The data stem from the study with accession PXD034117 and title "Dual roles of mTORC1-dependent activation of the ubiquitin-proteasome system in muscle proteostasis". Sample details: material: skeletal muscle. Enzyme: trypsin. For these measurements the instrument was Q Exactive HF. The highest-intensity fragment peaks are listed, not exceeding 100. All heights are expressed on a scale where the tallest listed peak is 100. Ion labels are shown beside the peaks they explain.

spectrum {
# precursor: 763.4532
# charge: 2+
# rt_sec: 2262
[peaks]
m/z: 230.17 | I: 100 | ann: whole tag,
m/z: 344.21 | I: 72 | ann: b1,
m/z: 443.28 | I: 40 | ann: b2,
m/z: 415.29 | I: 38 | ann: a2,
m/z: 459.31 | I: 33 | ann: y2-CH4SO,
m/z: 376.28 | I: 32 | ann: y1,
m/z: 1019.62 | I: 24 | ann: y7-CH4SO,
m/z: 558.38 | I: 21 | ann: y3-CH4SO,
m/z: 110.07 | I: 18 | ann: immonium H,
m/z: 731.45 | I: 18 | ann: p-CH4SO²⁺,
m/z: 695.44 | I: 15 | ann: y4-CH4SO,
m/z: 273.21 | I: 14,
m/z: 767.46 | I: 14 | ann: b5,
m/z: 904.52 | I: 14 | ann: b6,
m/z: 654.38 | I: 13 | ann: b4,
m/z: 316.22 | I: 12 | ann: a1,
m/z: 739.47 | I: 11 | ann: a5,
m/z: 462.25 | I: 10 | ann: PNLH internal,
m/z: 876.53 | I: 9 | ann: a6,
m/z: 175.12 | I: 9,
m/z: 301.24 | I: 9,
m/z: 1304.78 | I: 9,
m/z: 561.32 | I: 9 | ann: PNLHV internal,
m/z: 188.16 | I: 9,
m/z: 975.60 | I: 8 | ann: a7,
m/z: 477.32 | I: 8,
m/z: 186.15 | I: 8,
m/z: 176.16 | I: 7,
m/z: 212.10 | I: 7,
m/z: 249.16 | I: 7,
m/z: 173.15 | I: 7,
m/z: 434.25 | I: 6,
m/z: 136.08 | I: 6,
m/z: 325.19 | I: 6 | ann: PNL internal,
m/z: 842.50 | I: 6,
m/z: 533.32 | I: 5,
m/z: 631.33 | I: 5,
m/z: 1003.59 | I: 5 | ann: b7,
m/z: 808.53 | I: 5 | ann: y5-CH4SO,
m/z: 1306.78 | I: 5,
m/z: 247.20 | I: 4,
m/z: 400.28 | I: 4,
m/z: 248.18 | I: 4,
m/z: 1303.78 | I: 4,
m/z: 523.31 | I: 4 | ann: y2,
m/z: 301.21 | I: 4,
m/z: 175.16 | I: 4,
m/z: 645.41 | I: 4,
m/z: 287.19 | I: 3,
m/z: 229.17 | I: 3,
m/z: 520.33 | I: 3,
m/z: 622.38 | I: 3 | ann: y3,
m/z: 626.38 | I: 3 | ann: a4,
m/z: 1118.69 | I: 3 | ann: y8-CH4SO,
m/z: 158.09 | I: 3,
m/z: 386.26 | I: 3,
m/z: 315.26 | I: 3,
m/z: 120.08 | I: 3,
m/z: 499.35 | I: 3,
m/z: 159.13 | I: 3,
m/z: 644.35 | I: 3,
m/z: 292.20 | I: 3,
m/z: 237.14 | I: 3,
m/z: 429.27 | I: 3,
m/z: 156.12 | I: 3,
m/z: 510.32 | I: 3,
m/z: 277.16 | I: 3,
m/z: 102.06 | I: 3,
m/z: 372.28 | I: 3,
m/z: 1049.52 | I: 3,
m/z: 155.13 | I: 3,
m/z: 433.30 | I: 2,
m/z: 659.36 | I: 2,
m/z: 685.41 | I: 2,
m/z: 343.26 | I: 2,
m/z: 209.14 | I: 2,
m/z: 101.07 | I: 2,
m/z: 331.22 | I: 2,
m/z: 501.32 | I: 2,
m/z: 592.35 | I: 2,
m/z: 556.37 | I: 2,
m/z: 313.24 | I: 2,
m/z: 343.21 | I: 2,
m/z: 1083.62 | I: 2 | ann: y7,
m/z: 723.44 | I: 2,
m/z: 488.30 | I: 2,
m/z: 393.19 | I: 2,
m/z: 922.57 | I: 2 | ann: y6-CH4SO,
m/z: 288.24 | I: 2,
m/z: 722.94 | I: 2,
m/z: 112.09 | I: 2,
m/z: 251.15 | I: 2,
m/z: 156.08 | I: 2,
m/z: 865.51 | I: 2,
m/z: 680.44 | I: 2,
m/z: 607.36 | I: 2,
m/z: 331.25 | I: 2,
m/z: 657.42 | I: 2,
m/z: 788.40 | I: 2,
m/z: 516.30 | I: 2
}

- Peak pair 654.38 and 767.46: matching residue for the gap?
  It works out to 113.08, which fits leucine or isoleucine (L/I) (residue mass 113.08).

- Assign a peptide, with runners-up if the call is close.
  {"(tmt)-NVPNLHVM(ox)K(tmt)": 0.99}
Likely also present: (tmt)-GLVGEPGPAGSK(tmt), 2+, precursor 763.95. Ions: b2 400.28, b3 499.35, y3 520.33, b4 556.37, b5 685.41, y7 842.50